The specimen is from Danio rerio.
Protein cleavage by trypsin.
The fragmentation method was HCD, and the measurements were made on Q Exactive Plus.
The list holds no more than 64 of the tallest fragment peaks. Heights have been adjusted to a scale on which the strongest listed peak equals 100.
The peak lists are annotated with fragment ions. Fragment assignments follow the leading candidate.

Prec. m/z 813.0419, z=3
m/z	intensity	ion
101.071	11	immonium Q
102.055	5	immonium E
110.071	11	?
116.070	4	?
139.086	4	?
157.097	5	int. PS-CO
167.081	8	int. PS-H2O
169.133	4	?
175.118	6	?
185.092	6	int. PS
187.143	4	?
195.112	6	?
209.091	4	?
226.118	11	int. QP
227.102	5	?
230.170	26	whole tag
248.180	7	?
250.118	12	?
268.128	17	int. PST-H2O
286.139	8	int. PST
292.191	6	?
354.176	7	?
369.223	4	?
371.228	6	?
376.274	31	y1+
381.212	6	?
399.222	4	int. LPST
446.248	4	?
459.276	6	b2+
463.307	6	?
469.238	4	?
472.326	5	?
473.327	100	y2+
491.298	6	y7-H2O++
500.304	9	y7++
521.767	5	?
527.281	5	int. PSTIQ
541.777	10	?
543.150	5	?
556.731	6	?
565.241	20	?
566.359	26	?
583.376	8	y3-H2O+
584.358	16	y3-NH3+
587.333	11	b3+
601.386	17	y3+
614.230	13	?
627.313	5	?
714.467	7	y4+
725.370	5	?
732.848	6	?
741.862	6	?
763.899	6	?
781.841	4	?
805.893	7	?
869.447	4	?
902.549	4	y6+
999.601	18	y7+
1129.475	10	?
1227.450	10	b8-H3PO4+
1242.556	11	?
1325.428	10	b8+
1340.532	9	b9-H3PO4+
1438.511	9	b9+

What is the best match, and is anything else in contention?
[TMT6plex]-TQQS[Phospho]S[Phospho]C[Carbamidomethyl]EDLPSTIQPK[TMT6plex] (confidence 99%)

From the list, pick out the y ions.
y1, y2, y3, y4, y6 and y7.

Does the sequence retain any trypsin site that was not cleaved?
No site was missed.

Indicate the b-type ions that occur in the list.
b2, b3, b8 and b9.

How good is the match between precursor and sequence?
Theoretical m/z = 813.0423, thus error = -0.5 ppm.